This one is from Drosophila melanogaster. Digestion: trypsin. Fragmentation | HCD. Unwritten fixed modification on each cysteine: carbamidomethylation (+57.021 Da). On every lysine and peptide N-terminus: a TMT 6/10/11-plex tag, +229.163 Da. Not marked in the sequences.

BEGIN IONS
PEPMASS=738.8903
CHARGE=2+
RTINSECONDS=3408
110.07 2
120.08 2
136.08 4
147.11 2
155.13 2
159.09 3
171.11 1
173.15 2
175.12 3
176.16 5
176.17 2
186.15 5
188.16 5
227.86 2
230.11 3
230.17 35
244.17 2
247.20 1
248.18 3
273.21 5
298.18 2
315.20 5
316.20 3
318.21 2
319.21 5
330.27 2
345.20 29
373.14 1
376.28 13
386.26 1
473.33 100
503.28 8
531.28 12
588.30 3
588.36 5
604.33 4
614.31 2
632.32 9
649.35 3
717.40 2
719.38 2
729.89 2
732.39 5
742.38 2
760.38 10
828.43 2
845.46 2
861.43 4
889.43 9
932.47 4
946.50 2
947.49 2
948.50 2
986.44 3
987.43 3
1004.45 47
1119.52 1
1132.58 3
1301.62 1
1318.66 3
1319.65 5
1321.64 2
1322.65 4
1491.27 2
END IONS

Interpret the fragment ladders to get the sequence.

The precursor is at m/z 738.8903, its charge is 2+, and its neutral mass is 1475.766 Da.

y series | from C-terminus | start H2O + H+ (19.018):
y1 376.28: +357.26 = K(+229.16)
y2 473.33: +97.05 = P
y3 588.36: +115.03 = D
y4 717.40: +129.04 = E
y5 845.46: +128.06 = Q
y6 946.50: +101.04 = T
y7 1132.58: +186.08 = W
The last y ion falls 344.19 short of MH+, which corresponds to D with the terminal +229.16

b series (read from the N-terminus; start 1.007, a proton):
b1 345.20: +344.19 = D with the terminal +229.16
b2 531.28: +186.08 = W
b3 632.32: +101.04 = T
b4 760.38: +128.06 = Q
b5 889.43: +129.05 = E
b6 1004.45: +115.02 = D
Final b -> MH+ less water: 454.31 = a gap consistent with K(+229.16) + P

The peptide DWTQEDPK is the match, with a theoretical mass of 1475.766 Da.

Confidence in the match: confident, 99%
Annotation: [(159.09, "immonium W"), (230.11, "int. TQ"), (230.17, "whole tag"), (345.20, "b1"), (373.14, "int. QED"), (376.28, "y1"), (473.33, "y2"), (503.28, "a2"), (531.28, "b2"), (588.36, "y3"), (604.33, "a3"), (614.31, "b3-H2O"), (632.32, "b3"), (717.40, "y4"), (729.89, "precursor-H2O++"), (732.39, "a4"), (742.38, "b4-H2O"), (760.38, "b4"), (828.43, "y5-NH3"), (845.46, "y5"), (861.43, "a5"), (889.43, "b5"), (946.50, "y6"), (986.44, "b6-H2O"), (987.43, "b6-NH3"), (1004.45, "b6"), (1132.58, "y7")]